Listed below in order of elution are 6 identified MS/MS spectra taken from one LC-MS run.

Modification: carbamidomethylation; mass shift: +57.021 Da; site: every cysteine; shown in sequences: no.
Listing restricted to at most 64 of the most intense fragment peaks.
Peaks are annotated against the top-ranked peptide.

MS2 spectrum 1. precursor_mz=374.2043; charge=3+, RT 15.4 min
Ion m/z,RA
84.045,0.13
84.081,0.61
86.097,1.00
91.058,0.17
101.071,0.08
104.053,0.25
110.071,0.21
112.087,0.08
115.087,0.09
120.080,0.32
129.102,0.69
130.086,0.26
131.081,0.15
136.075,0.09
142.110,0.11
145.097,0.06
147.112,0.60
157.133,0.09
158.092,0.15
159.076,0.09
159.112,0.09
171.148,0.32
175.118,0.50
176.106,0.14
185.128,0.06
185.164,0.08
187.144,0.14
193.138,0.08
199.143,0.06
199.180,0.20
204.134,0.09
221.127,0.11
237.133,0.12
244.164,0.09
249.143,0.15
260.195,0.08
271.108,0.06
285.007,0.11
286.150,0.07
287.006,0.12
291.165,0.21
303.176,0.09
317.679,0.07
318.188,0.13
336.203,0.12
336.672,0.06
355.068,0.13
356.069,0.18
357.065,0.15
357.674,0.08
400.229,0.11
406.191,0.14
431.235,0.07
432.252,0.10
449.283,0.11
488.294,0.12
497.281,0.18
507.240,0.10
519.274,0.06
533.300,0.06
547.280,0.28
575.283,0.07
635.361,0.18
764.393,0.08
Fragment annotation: 84.08: K-17 immonium | 86.10: L/I immonium | 104.05: M immonium | 129.10: y1-18 | 130.09: y1-17 | 147.11: y1 | 291.17: y3 | 406.19: y4 | 431.24: y9^2 | 507.24: y5
Top hit: MKVLAATDGSK
Assignment confidence: very high
Protein match: Putative Universal stress protein UspA (NITMOv2_3819, A0A0K2GH77) | Location: 1-11

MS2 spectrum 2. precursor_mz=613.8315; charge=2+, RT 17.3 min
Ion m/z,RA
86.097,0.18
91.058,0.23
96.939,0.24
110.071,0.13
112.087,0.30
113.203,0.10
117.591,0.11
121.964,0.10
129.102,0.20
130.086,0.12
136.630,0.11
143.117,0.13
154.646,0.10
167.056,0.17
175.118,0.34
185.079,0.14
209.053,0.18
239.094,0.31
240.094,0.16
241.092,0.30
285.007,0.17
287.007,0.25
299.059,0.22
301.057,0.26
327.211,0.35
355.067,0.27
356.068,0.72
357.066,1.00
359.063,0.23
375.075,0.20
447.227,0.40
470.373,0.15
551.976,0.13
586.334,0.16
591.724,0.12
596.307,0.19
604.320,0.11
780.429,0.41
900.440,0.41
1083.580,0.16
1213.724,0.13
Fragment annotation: 86.10: L/I immonium | 112.09: R-17 immonium | 143.12: a2 | 175.12: y1 | 327.21: b3 | 447.23: y4 | 780.43: b8 | 900.44: y9
Top hit: GLRPLAGDASNR
Assignment confidence: high
Protein match: Putative Phosphotransferase (NITMOv2_3741, A0A0K2GHM3) | Location: 37-48

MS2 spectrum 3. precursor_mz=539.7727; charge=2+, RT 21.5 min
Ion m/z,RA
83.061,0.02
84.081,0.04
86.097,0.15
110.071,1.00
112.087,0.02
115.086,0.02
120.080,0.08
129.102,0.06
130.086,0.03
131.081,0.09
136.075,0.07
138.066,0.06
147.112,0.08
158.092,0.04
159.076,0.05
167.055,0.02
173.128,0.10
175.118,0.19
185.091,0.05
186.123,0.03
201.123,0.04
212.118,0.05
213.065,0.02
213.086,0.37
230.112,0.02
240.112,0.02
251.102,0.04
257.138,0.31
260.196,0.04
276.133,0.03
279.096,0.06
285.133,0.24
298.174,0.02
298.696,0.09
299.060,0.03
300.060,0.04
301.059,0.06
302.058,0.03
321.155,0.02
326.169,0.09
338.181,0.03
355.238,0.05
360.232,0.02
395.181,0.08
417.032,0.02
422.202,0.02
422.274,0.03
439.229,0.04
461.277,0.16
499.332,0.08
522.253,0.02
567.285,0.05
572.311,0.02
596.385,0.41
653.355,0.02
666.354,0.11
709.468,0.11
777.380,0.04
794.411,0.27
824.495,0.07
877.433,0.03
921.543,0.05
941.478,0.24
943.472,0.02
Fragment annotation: 110.07: H immonium | 112.09: R-17 immonium | 120.08: F immonium | 136.08: Y immonium | 158.09: y1-17 | 175.12: y1 | 230.11: QT internal | 257.14: a2 | 276.13: FQ internal | 285.13: b2 | 321.16: y2-17 | 338.18: y2 | 395.18: b3-18 | 422.20: y3-17 | 439.23: y3 | 567.29: y4 | 666.35: y5 | 777.38: y6-17 | 794.41: y6 | 941.48: y7
Top hit: HFQVQTYR
Assignment confidence: very high
Protein match: ATP synthase gamma chain (atpG, A0A0K2G6Y5) | Location: 227-234
Probably mixed in: SAPDLPPVKR, 2+, precursor 540.31. Ions: 159.08: b2 | 499.33: y4 | 596.39: y5 | 709.47: y6 | 824.50: y7 | 921.54: y8

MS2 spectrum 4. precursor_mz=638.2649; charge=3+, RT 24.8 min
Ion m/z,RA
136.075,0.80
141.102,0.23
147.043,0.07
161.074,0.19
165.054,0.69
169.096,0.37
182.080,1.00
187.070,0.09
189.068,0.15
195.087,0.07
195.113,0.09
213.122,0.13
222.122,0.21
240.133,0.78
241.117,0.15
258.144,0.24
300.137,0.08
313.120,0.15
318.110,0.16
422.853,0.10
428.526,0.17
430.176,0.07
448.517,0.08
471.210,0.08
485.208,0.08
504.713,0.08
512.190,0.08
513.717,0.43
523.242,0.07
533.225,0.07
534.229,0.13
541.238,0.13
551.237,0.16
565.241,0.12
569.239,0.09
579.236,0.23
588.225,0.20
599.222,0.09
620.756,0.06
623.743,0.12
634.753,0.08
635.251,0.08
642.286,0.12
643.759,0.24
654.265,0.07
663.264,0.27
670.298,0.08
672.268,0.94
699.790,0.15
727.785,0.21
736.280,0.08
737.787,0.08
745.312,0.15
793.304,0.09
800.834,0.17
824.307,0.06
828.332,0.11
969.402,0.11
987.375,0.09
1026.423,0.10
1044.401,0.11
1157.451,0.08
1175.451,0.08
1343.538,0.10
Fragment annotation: 136.08: Y immonium | 169.10: b3-18^2 | 182.08: y1 | 240.13: b2-18 | 241.12: b2-17 | 258.14: b2 | 300.14: PAM internal | 313.12: y2 | 318.11: GME internal | 551.24: PAMGGH internal | 642.29: b13^2 | 800.83: b16^2 | 824.31: y7 | 828.33: y16^2
Top hit: KEPAMGGHGHSHGMEGMY
Assignment confidence: high
Protein match: Chaperonin GroEL (groEL, A0A0K2G9S5) | Location: 528-545

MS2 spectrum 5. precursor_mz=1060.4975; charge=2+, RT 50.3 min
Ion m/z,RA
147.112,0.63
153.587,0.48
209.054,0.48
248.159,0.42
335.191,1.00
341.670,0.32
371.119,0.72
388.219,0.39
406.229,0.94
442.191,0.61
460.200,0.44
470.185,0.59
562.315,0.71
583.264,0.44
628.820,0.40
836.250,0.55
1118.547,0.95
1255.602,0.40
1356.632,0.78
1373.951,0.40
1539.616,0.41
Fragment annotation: 147.11: y1 | 248.16: y2 | 335.19: y3 | 371.12: b4-18 | 388.22: y4-18 | 406.23: y4 | 470.19: b5-18 | 562.32: y6 | 583.26: b6-18 | 1118.55: y11 | 1255.60: y12
Top hit: ESDGVLYTHCGPEIGVASTK
Assignment confidence: high
Protein match: Glutamine--fructose-6-phosphate aminotransferase [isomerizing] (glmS, A0A0K2GGT3) | Location: 384-403

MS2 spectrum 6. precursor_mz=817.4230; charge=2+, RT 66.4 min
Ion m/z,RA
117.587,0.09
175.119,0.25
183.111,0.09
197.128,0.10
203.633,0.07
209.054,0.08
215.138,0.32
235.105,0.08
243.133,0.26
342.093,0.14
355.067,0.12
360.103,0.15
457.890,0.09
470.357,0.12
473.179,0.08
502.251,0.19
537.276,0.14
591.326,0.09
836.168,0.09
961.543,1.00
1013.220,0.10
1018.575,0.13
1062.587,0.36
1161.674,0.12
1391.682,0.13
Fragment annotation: 175.12: y1 | 215.14: a2 | 235.11: YA internal | 243.13: b2 | 342.09: EDD-18 internal | 360.10: EDD internal | 473.18: b4 | 537.28: y4 | 961.54: y8 | 1062.59: y9
Top hit: IEDDVTPTLLYAQR
Assignment confidence: high
Protein match: EfeO-type cupredoxin-like domain-containing protein (NITMOv2_4044, A0A0K2GHJ8) | Location: 38-51

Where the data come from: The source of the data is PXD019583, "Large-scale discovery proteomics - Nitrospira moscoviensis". The biological material was derived from Nitrospira moscoviensis. The sample: run type: fraction series; strain: M-1; genome: NZ_CP011801.1; material: cells; medium: NOB mineral salts medium with nitrite; setting: membrane bioreactor, steady state; extract: soluble protein fraction, high pH reversed-phase fractionated; fraction: high pH fraction 3. The proteins underwent trypsin digestion. For these measurements the instrument was Q Exactive.